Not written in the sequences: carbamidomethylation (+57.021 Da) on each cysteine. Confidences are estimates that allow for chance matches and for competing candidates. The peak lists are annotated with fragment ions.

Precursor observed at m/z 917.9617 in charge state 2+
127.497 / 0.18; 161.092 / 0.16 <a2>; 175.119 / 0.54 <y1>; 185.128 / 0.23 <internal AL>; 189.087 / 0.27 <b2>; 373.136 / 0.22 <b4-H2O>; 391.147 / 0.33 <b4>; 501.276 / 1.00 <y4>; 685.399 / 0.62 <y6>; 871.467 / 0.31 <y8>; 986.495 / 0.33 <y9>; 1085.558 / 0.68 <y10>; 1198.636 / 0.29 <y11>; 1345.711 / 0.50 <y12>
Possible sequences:
* STSDVFLVDADALPQTR [confident, 99%]
PTMs: none
Chemical formula: C79H127N21O29
Monoisotopic mass: 1833.9109 Da
Mass error: -1.1 ppm
Explained intensity: 97%
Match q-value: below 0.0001
Order taken from the database: S1-T2, S3-D4, A10-D11, A12-L13, P14-T16

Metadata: This sample is of Microbacterium sp. LEw-1055 origin. Conditions of this sample: strain: Viu22. Peptides were produced with trypsin as the protease. What were the spectra measured on? Q Exactive HF.